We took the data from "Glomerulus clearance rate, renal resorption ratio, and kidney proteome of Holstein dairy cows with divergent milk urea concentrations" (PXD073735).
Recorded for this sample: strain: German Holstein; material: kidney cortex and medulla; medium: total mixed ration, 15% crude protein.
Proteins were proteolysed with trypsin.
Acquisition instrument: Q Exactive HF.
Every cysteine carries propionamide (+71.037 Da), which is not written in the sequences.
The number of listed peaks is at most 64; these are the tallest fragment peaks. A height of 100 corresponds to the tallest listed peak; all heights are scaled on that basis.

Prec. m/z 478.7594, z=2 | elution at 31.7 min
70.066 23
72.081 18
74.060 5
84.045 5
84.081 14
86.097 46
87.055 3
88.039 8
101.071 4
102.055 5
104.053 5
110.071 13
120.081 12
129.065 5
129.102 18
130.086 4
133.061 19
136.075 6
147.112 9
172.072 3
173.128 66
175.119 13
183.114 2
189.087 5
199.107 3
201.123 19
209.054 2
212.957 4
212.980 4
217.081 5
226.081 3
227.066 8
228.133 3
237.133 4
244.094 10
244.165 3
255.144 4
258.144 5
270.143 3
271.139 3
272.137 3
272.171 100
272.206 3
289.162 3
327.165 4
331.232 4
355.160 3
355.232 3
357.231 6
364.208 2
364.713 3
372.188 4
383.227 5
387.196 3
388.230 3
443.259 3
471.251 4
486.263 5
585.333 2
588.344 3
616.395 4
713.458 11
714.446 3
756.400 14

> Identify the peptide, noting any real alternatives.
SLGNVVDPR
Estimated probability: 99%
Also possible: nothing close

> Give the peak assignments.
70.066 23 imm(P)
72.081 18 imm(V)
74.060 5 ?
84.045 5 ?
84.081 14 ?
86.097 46 imm(L/I)
87.055 3 imm(N)
88.039 8 imm(D)
101.071 4 ?
102.055 5 ?
104.053 5 ?
110.071 13 ?
120.081 12 ?
129.065 5 ?
129.102 18 ?
130.086 4 ?
133.061 19 ?
136.075 6 ?
147.112 9 ?
172.072 3 internal-GN
173.128 66 a2
175.119 13 y1
183.114 2 b2-H2O
189.087 5 ?
199.107 3 ?
201.123 19 b2
209.054 2 ?
212.957 4 ?
212.980 4 ?
217.081 5 ?
226.081 3 ?
227.066 8 ?
228.133 3 ?
237.133 4 ?
244.094 10 ?
244.165 3 ?
255.144 4 y2-NH3
258.144 5 b3
270.143 3 ?
271.139 3 internal-GNV
272.137 3 ?
272.171 100 y2
272.206 3 ?
289.162 3 ?
327.165 4 ?
331.232 4 ?
355.160 3 b4-NH3
355.232 3 ?
357.231 6 ?
364.208 2 ?
364.713 3 ?
372.188 4 b4
383.227 5 ?
387.196 3 y3
388.230 3 ?
443.259 3 a5
471.251 4 b5
486.263 5 y4
585.333 2 y5
588.344 3 ?
616.395 4 ?
713.458 11 ?
714.446 3 ?
756.400 14 y7